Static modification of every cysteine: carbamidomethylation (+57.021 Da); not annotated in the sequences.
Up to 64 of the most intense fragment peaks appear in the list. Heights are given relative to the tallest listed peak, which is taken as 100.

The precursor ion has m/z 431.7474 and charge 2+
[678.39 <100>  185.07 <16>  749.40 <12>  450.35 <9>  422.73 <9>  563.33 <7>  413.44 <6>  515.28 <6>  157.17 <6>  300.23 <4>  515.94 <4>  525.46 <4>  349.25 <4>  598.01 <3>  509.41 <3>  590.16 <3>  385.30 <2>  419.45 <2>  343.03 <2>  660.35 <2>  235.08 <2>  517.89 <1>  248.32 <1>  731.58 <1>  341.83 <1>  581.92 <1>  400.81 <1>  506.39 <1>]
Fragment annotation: 349.25 y3 +TTK, 450.35 y4 +T, 563.33 y5 +L, 678.39 y6 +D, 749.40 y7 +A, 185.07 b2 +LA, 300.23 b3 +D, 413.44 b4 +L, 660.35 y6-H2O, 157.17 a2, 385.30 a4, 422.73 parent-H2O(2+)
Best candidate: LADLTTTK (prob. 0.99)
Modified residues: none
Elemental formula: C37H67N9O14
Precursor mass error: -0.6 ppm
Explained intensity: 83%
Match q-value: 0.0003
Precursor neutral mass: 861.480 Da

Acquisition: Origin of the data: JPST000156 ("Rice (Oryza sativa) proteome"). The specimen is from Oryza sativa. The sample: material: undifferentiated cultured cells; extract: tryptic digest. Proteins were cut into peptides with trypsin. MS/MS acquired on LTQ Orbitrap. Expect fragment mass errors of up to 0.5 m/z.